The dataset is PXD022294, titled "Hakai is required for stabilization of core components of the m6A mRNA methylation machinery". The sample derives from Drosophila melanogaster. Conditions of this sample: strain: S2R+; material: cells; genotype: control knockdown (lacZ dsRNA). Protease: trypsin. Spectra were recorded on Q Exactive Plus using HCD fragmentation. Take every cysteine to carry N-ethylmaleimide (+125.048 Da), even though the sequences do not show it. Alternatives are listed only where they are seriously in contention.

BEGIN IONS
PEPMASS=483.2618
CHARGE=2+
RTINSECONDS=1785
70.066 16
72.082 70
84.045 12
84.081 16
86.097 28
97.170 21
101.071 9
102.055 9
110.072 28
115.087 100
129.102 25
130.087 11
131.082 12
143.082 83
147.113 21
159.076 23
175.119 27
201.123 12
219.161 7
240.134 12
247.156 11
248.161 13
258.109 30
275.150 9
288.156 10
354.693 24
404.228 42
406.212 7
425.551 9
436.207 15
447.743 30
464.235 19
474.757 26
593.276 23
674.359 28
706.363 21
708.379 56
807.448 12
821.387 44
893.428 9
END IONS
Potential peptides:
1. ASVGSNFKR, 98%
Chemical formula: C41H68N14O13
Theoretical neutral mass: 964.5090 Da
Precursor error: +0.0 ppm
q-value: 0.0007
Organism: Drosophila melanogaster
Observed mass: 964.509 Da
Order taken from the database: G4-K8
Annotated peaks: {"y1": 175.119, "y6": 708.379, "y6²⁺": 354.693, "y7": 807.448, "y7²⁺": 404.228, "y8²⁺": 447.743, "b2": 159.076, "b3-H2O": 240.134, "a2": 131.082, "immonium V": 72.082, "immonium K-NH3": 84.081}
Further peaks fit a co-eluting peptide: AADLESETK, 2+, precursor 482.24. Ions: b2 143.082, y1 147.113, y2 248.161, b3 258.109, y4 464.235, y5 593.276, y6 706.363, y7 821.387